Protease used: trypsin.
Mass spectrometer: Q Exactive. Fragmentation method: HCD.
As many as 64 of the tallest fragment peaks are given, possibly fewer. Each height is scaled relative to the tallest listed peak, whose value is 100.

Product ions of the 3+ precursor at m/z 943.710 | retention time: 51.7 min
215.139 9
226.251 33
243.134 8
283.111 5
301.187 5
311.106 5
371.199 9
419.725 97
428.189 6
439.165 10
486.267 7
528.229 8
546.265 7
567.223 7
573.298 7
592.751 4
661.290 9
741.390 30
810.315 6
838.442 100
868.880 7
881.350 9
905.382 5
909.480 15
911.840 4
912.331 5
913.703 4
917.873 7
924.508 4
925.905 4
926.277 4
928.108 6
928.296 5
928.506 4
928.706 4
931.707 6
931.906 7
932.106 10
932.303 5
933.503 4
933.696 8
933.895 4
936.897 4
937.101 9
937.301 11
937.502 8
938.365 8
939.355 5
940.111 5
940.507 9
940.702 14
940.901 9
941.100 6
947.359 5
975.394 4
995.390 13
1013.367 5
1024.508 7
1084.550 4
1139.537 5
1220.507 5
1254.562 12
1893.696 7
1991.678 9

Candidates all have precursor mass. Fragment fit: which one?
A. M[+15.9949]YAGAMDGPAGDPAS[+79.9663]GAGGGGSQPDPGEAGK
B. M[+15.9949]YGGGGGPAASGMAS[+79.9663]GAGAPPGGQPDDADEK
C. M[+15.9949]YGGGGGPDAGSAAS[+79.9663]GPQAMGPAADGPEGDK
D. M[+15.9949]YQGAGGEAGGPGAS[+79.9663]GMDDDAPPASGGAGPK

Which one? D, M[+15.9949]YQGAGGEAGGPGAS[+79.9663]GMDDDAPPASGGAGPK.

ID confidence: very strong
Identified fragments: 301.19 -> y3, 486.27 -> y6, 573.30 -> y7, 741.39 -> y9, 371.20 -> y9(2+), 838.44 -> y10, 419.73 -> y10(2+), 909.48 -> y11, 1024.51 -> y12, 1139.54 -> y13, 1254.56 -> y14, 917.87 -> y20(2+), 311.11 -> b2, 439.17 -> b3, 567.22 -> b5, 810.32 -> b8, 881.35 -> b9, 938.37 -> b10, 995.39 -> b11, 1220.51 -> b14, 1991.68 -> b21, 868.88 -> y20-H3PO4(2+), 925.91 -> y22-H3PO4(2+), 1893.70 -> b21-H3PO4, 283.11 -> a2